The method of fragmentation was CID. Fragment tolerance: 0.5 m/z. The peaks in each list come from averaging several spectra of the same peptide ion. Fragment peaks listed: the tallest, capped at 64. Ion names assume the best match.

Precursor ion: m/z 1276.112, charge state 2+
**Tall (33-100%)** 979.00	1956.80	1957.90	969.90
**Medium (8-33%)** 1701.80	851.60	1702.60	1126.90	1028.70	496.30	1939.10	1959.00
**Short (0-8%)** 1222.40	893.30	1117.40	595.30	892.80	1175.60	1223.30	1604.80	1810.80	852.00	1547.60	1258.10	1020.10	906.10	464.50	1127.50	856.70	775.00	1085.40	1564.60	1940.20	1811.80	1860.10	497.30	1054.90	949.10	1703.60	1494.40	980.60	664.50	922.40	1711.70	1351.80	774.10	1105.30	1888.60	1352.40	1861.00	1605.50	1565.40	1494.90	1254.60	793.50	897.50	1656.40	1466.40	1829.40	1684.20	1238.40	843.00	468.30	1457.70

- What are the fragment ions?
  464.50 y4 | 793.50 y7 | 922.40 y8 | 1085.40 y9 | 1222.40 y10 | 1351.80 y11 | 1547.60 y13 | 1604.80 y14 | 1701.80 y15 | 851.60 y15(2+) | 1956.80 y18 | 979.00 y18(2+) | 1028.70 y19(2+) | 1126.90 y21(2+) | 496.30 b5 | 595.30 b6 | 1939.10 y18-H2O | 969.90 y18-H2O(2+) | 497.30 b5 isotope | 1223.30 y10 isotope | 1940.20 y18-H2O isotope | 1957.90 y18 isotope

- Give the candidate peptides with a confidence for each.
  {"C(+39.99)GVPVVPGTPGPVEHYEEAEAFVK": "secure, 99%"}

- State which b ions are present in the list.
  b5 and b6.